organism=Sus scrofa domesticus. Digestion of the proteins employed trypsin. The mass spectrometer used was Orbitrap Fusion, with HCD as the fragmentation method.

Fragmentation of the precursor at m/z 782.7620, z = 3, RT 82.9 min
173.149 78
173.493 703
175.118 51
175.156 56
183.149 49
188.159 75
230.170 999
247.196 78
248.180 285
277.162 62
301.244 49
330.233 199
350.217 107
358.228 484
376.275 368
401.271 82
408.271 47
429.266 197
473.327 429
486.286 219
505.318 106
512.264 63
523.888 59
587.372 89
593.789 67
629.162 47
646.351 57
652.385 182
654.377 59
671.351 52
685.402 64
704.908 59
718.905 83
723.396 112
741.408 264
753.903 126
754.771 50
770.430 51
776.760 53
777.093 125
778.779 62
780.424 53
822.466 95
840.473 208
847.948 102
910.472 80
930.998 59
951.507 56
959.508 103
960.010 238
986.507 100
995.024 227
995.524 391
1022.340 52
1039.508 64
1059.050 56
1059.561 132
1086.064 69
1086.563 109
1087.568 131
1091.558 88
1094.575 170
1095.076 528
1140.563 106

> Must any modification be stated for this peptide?
Yes, list a TMT 6/10/11-plex tag on the N-terminus and a TMT 6/10/11-plex tag on K17.

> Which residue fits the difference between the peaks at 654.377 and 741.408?
The spacing comes out at 87.031. That corresponds to serine (S), residue mass 87.032.

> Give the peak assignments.
y(1) +K[+229.1629] = 376.275, y(2) +E = 505.318, y(3) +F = 652.385, y(5) +EE = 910.472, y(6) +E = 1039.508, y(7) +T = 1140.563, y(10) 2+ +PLR = 753.903, y(14) 2+ = 930.998, y(15) 2+ +G = 959.508, y(16) 2+ +A = 995.024, b(1) +[+229.1629]-Q = 358.228, b(2) +A = 429.266, b(3) +G = 486.286, b(5) +PA = 654.377, b(6) +S = 741.408, b(7) +V = 840.473, b(12) 2+ = 718.905, b(14) 2+ +EE = 847.948, y(16)-NH3 2+ = 986.507, b(6)-H2O = 723.396, b(7)-H2O = 822.466, a(1) = 330.233, a(2) = 401.271, parent-H2O 3+ = 776.760, cleaved tag = 230.170, parent-H2O 3+ isotope = 777.093, y(16) 2+ isotope = 995.524

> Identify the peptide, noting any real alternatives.
[+229.1629]-QAGPASVPLRTEEEFEK[+229.1629], almost certain

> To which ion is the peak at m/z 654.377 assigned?
mz=654.377; ion=b(5); description=the first 5 residues (QAGPA), charge 1+

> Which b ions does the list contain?
b1, b2, b3, b5, b6, b7, b12 and b14.

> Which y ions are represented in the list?
y1, y2, y3, y5, y6, y7, y10, y14, y15 and y16.